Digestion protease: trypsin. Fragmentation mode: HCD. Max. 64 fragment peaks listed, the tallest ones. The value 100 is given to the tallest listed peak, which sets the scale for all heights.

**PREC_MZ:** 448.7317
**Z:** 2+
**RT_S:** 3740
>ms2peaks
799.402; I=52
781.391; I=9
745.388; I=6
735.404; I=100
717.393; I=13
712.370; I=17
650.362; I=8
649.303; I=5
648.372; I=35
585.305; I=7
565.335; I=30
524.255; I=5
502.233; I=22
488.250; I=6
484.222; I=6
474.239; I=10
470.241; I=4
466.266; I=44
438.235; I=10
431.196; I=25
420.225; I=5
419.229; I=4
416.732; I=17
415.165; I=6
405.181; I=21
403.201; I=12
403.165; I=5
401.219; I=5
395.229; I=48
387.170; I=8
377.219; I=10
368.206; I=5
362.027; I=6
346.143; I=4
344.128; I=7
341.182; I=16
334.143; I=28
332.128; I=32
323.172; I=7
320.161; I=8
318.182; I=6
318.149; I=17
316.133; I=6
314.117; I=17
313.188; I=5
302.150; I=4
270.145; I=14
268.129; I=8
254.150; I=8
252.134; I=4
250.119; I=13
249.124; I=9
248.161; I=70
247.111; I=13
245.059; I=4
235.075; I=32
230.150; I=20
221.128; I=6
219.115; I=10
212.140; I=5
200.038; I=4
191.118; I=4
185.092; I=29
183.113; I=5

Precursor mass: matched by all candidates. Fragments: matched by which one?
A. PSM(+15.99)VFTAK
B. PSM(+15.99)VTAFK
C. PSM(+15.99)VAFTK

Answer: C

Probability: 99%
Peak identities:
  735.404 y7-CH4SO
  248.161 y2
  799.402 y7
  395.229 y3
  466.266 y4
  648.372 y6-CH4SO
  332.128 b3
  235.075 internal SM(+15.99)
  565.335 y5
  185.092 b2
  334.143 internal SM(+15.99)V
  431.196 b4
  502.233 b5
  405.181 internal SM(+15.99)VA
  230.150 y2-H2O
  318.149 internal M(+15.99)VA
  314.117 b3-H2O
  712.370 y6
  416.732 precursor-CH4SO++
  247.111 internal M(+15.99)V
  403.201 a4
  219.115 internal AF
  474.239 a5
  377.219 y3-H2O
  438.235 b5-CH4SO
  781.391 y7-H2O
  249.124 internal FT
  320.161 internal AFT
  268.129 b3-CH4SO
  585.305 b6-CH4SO
  221.128 internal FT-CO
  316.133 internal SM(+15.99)V-H2O
  318.182 internal VAF
  484.222 b5-H2O
  649.303 b6
  191.118 internal AF-CO
  419.229 internal VAFT
  302.150 internal AFT-H2O